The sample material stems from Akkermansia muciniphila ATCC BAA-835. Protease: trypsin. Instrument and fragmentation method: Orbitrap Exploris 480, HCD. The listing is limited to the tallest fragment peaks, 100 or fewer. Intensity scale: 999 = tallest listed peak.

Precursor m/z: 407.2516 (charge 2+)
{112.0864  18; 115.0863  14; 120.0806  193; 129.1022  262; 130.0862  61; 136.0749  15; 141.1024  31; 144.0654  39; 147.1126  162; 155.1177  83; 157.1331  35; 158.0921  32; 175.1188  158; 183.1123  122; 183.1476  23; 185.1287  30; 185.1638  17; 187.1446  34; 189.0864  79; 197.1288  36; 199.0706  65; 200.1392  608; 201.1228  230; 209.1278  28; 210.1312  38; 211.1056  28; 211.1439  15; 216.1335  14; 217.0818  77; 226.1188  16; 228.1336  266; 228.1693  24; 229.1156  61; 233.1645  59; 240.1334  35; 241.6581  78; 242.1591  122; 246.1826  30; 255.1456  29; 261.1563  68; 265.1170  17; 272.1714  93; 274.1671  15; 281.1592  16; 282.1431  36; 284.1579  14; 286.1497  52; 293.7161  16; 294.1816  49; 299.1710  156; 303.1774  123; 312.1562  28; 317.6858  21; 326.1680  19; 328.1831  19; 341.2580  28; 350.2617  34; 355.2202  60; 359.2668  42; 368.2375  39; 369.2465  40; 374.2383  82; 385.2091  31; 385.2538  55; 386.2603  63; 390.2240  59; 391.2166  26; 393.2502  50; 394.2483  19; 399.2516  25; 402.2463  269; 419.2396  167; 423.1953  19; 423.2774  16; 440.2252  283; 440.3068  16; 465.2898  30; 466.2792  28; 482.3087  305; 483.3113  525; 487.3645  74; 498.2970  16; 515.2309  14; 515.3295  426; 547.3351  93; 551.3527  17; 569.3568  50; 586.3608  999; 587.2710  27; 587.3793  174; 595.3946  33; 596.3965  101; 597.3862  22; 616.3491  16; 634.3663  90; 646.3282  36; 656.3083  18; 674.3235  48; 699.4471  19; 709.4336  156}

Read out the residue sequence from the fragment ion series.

Precursor at m/z 407.2516 and 2+, hence neutral mass 812.489 Da.

y series from the C-terminal end, starting value H2O + H+ (19.018):
y1 175.1188: +156.1010 = R
y? 303.1774: +128.0586 = a gap that may be Q, or A + G (this step gives no order)
y? 402.2463: +99.0689 = V
y? 515.3295: +113.0832 = L/I
y? 586.3608: +71.0313 = A
y? 699.4471: +113.0863 = L/I
Last y ion to MH+: 114.05 = N

b ions read from the N-terminal end; the starting point is a proton (1.007):
b2 228.1336: +227.1263 = a gap that may be A + R, or L/I + N, or Q + V (this step gives no order)
b3 299.1710: +71.0374 = A

Partial sequence: NLALV{128.0586}R. Mass does not tell L from I, so L stands for either.

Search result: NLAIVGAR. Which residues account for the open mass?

GA accounts for the 128.0586 gap (calc. 128.059).
The peptide's calculated mass is 812.487 Da.

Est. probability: 99%
Ion assignments: 112.0864 imm(R-NH3) | 158.0921 y(1)-NH3 | 175.1188 y(1) | 200.1392 a(2) | 211.1056 b(2)-NH3 | 228.1336 b(2) | 281.1592 b(3)-H2O | 282.1431 b(3)-NH3 | 286.1497 y(3)-NH3 | 299.1710 b(3) | 303.1774 y(3) | 394.2483 b(4)-H2O | 402.2463 y(4) | 515.3295 y(5) | 586.3608 y(6) | 699.4471 y(7)
Likely interfering peptide: RAPDFSKFPR/3 at m/z 407.56, with 272.1714 y(2) | 419.2396 y(3) | 440.2252 b(4) | 547.3351 y(4) | 634.3663 y(5) | 674.3235 b(6)